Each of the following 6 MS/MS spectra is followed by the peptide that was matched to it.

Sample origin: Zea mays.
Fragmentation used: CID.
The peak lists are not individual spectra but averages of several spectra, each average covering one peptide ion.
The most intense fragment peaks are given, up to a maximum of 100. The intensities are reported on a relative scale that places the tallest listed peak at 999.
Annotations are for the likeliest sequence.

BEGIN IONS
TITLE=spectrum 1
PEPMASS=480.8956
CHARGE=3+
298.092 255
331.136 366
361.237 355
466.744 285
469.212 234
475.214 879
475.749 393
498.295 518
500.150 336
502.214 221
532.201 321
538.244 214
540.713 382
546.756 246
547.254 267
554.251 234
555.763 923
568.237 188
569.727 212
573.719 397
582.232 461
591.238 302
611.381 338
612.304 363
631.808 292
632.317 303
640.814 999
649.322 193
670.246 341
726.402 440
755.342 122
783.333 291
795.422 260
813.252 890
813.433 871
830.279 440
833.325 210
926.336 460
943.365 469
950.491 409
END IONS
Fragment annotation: int C[Carbamidomethyl]H (298.092) | b3 (331.136) | y3 (361.237) | y8-H2O^2 (466.744) | precursor-NH3^3 (475.214) | y8^2 (475.749) | y4 (498.295) | int C[Carbamidomethyl]HSD (500.150) | b9^2 (540.713) | y9-H2O^2 (546.756) | y9-NH3^2 (547.254) | y9^2 (555.763) | b10-H2O^2 (582.232) | b10^2 (591.238) | y5 (611.381) | y10^2 (612.304) | y11-H2O^2 (631.808) | y11-H2O^2 iso1 (632.317) | y11^2 (640.814) | y6 (726.402) | y7-H2O (795.422) | y7 (813.433) | b7 (830.279) | b8 (943.365) | y8 (950.491)
Interpretation: C[Carbamidomethyl]GIC[Carbamidomethyl]HSDLHTIK (99%)

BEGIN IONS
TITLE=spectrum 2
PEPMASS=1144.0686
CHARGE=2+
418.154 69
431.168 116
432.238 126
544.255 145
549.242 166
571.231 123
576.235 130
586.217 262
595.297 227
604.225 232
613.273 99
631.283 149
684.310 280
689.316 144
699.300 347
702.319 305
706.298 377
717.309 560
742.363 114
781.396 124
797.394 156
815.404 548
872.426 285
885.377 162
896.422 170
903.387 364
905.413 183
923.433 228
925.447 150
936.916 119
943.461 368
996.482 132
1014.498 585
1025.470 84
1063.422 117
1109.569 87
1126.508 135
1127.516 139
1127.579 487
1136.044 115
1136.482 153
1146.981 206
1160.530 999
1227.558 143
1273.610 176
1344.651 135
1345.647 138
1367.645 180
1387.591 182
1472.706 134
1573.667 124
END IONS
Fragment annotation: b4 (431.168) | b5 (544.255) | y5 (549.242) | b6-H2O (613.273) | b6 (631.283) | b7-H2O (684.310) | b7 (702.319) | b8-H2O (797.394) | b8 (815.404) | b9 (872.426) | b10-H2O (925.447) | b10 (943.461) | b11-H2O (996.482) | b11 (1014.498) | b12-H2O (1109.569) | b12 (1127.579) | y11 (1160.530) | y12 (1273.610) | y13 (1344.651) | y13 iso1 (1345.647) | y15 (1472.706)
Interpretation: DSLDLSALGAAIPNSAELSAEDK (90%)

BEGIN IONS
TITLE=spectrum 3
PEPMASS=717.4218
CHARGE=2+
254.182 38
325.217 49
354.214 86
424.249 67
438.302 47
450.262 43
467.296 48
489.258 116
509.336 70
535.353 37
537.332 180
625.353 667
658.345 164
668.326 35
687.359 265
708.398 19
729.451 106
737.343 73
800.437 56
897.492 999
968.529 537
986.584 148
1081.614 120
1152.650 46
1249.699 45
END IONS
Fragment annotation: a3 (254.182) | int PAIAP (450.262) | y5 (489.258) | a6 (509.336) | b6 (537.332) | y13^2 (625.353) | y7 (687.359) | b8-H2O (729.451) | y8 (800.437) | y9 (897.492) | y10 (968.529) | y11 (1081.614) | y12 (1152.650) | y13 (1249.699)
Interpretation: ALPAIAPLPTPTGSK (99%)

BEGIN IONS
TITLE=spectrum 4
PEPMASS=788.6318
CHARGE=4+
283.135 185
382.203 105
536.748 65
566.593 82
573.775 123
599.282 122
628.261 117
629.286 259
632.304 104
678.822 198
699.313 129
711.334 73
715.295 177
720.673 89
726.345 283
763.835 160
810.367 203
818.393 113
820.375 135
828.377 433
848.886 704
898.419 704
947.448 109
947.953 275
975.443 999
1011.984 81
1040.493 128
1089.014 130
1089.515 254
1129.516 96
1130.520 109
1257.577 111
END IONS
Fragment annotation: int PGQ (283.135) | int PGQV (382.203) | b9^2 (536.748) | y17^3 (599.282) | b5 (628.261) | b11^2 (629.286) | y18^3 (632.304) | b12^2 (678.822) | y13^2 (699.313) | y6 (711.334) | b6 (715.295) | b20^3 (720.673) | y21^3 (726.345) | y14^2 (763.835) | b7-H2O (810.367) | y15^2 (820.375) | b7 (828.377) | y16^2 (848.886) | y17^2 (898.419) | a8 (947.448) | y18^2 (947.953) | b8 (975.443) | y19^2 (1011.984) | y20^2 (1040.493) | y21^2 (1089.014) | y21^2 iso1 (1089.515) | b10 (1129.516) | b10 iso1 (1130.520) | b11 (1257.577)
Interpretation: DLDHFSLFPGQVVGIEGHNPSGHC[Carbamidomethyl]FVASK (99%)

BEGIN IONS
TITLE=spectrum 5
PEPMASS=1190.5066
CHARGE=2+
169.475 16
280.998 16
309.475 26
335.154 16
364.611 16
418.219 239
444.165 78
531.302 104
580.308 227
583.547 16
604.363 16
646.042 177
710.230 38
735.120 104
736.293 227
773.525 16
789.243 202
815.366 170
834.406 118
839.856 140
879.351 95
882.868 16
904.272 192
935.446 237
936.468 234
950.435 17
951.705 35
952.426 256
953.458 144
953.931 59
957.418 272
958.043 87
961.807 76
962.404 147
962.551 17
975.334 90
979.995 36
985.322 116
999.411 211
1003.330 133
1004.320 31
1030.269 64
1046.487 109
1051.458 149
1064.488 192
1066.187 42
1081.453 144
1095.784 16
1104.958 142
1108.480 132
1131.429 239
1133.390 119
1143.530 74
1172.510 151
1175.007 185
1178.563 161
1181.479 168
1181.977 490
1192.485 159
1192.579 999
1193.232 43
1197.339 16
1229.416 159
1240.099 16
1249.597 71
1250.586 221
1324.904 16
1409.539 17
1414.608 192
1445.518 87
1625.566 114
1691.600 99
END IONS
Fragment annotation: y4 (418.219) | b5 (444.165) | y5 (531.302) | b8 (789.243) | y8 (834.406) | b9 (904.272) | y9 (935.446) | a10 (975.334) | b10-H2O (985.322) | b10 (1003.330) | b10 iso1 (1004.320) | y10-NH3 (1046.487) | precursor-H2O^2 (1181.479) | precursor-NH3^2 (1181.977) | y11 (1249.597) | b13 (1445.518)
Interpretation: AAADDDDDDVQWQTDTSIEAAK (90%)

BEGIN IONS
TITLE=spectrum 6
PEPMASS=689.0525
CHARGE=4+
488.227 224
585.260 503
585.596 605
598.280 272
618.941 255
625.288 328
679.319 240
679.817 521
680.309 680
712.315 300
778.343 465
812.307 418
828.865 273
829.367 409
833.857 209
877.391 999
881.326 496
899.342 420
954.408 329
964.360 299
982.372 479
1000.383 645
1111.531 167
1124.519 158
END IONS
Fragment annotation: y4 (488.227) | y17^3 (585.260) | y17^3 iso1 (585.596) | y11^2 (598.280) | y18^3 (618.941) | y5 (625.288) | y6 (712.315) | y15^2 (778.343) | b9 (812.307) | y16^2 (828.865) | y16^2 iso1 (829.367) | y17^2 (877.391) | b10-H2O (881.326) | b10 (899.342) | y8 (954.408) | b11-H2O (982.372) | b11 (1000.383) | y10 (1124.519)
Interpretation: ASSAGHDDASTPTGDTSAGLNQSHDEPK (90%)